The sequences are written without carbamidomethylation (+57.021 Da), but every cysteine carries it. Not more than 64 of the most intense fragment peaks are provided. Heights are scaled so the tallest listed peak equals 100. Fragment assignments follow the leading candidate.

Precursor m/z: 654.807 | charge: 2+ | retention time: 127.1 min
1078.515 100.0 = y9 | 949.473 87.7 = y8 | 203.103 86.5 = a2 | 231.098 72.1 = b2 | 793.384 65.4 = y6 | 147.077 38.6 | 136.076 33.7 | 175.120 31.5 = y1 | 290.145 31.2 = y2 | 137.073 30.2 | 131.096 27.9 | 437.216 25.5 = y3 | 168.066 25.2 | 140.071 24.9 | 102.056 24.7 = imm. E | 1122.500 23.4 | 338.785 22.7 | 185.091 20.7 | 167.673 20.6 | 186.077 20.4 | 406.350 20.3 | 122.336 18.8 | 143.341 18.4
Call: TEEGVENLFDR
Conf.: high, 99%
Close rivals: none
Modifications: none
Formula: C55H85N15O22
Matched intensity: 60%
Bond coverage: 6 of 10
Observed mass: 1307.599 Da

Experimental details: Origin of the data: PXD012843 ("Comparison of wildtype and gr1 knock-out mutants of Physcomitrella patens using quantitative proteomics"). The sample material stems from Physcomitrium patens. Experimental condition: material: protonema; treatment: high light; time: 1 h; mixed genotypes: wild type background (plastid roGFP2 sensor line) and gr1 knockout. Proteins were proteolysed with trypsin. Acquisition details: instrument Q Exactive, fragmentation HCD.